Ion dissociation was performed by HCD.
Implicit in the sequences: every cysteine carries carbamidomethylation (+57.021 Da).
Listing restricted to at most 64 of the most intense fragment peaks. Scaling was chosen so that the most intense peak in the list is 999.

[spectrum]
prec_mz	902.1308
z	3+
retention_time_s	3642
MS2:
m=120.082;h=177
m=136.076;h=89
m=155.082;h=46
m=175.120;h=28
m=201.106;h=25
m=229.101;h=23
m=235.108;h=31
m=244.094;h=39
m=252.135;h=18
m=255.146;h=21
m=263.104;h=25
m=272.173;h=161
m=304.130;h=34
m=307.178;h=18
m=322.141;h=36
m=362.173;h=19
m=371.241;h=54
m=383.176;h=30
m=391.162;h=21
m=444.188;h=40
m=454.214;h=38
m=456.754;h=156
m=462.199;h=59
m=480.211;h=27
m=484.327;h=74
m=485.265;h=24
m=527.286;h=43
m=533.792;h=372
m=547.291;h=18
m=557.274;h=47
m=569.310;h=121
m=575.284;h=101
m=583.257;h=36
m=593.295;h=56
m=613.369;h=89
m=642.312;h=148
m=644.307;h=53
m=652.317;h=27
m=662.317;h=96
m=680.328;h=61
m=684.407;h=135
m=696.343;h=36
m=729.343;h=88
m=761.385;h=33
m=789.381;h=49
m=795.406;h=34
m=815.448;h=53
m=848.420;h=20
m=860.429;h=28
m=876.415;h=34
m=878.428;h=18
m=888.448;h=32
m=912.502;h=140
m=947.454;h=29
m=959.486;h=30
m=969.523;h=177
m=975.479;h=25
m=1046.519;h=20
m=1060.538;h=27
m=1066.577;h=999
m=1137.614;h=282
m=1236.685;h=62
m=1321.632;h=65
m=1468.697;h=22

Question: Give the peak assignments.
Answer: {"175.120": "y1 +R", "272.173": "y2 +P", "371.241": "y3 +V", "484.327": "y4 +L", "613.369": "y5 +E", "684.407": "y6 +A", "815.448": "y7 +M", "912.502": "y8 +P", "456.754": "y8(2+)", "969.523": "y9 +G", "485.265": "y9(2+)", "1066.577": "y10 +P", "533.792": "y10(2+)", "1137.614": "y11 +A", "569.310": "y11(2+)", "1236.685": "y12 +V", "322.141": "b3 +SAY", "480.211": "b5 +GT", "593.295": "b6 +L", "680.328": "b7 +S", "878.428": "b9 +PT", "1321.632": "b13", "1468.697": "b14 +F", "255.146": "y2-17", "304.130": "b3-18", "462.199": "b5-18", "575.284": "b6-18", "662.317": "b7-18", "947.454": "b10-18", "1060.538": "b11-18", "155.082": "int. PG", "201.106": "int. PM-28", "229.101": "int. PM", "235.108": "int. AY", "244.094": "int. QD", "252.135": "int. PGP", "263.104": "int. DF", "362.173": "int. DFV", "383.176": "int. PGPM", "391.162": "int. QDF", "454.214": "int. PGPMA", "527.286": "int. PTSLQ", "583.257": "int. PGPMAE", "642.312": "int. PTSLQD", "120.082": "Imm-F", "136.076": "Imm-Y"}

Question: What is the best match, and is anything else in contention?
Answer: SAYGTLSPTSLQDFVAPGPMAELVPR
Confidence in the match: firm, 99%
Alternatives: none close

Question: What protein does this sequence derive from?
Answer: Pleckstrin homology domain-containing family G member 5 (PLEKHG5, O94827), residues 817 to 842.

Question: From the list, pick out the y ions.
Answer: y1, y2, y3, y4, y5, y6, y7, y8, y9, y10, y11 and y12.